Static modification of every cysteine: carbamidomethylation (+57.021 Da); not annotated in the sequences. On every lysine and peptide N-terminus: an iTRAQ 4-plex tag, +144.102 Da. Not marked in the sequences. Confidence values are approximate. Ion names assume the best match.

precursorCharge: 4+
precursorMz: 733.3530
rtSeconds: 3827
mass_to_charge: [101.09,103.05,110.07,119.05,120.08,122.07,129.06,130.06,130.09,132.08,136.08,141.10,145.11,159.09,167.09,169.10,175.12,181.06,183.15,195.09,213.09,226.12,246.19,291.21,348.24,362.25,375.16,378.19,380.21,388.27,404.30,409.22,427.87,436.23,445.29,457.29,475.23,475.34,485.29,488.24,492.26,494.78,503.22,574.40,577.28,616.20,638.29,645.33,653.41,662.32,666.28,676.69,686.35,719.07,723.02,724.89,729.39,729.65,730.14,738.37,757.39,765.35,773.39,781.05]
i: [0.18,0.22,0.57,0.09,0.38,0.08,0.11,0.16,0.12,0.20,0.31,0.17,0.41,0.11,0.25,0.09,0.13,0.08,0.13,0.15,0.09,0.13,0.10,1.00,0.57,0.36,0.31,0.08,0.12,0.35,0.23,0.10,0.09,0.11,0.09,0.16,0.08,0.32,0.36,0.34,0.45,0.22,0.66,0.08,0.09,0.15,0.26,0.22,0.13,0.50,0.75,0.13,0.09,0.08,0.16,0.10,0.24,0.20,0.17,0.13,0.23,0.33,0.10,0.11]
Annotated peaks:
291.21: y1
348.24: y2
485.29: y3
645.33: y4
773.39: y5
492.26: y7 2+
375.16: b2
503.22: b3
666.28: b4
765.35: b5
475.23: a3
638.29: a4
167.09: int(GH-CO)
195.09: int(GH)
226.12: int(PQ)
616.20: int(PQCDD)
110.07: imm H
120.08: imm F
136.08: imm Y
145.11: tag ion
Top candidate: DDQYVPQCDDLGHFIPLQCHGK
Confidence in the match: 90%
Modifications: only the fixed ones
Precursor error: +3.3 ppm
Backbone bonds with an ion: 10 of 21
Protein: Nidogen-2 (NID2, Q14112)
Species: Homo sapiens
Precursor neutral mass: 2929.383 Da

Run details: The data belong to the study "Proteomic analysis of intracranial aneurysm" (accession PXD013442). The sample is from Homo sapiens. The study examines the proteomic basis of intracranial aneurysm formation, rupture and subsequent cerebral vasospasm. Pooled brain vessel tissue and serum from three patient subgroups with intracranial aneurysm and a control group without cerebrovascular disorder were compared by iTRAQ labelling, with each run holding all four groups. Sample conditions: material: brain vessel tissue; groups in itraq mix: control and three intracranial aneurysm subgroups (pooled). The proteins were cleaved with trypsin. Note that the data were acquired on LTQ Orbitrap with HCD fragmentation.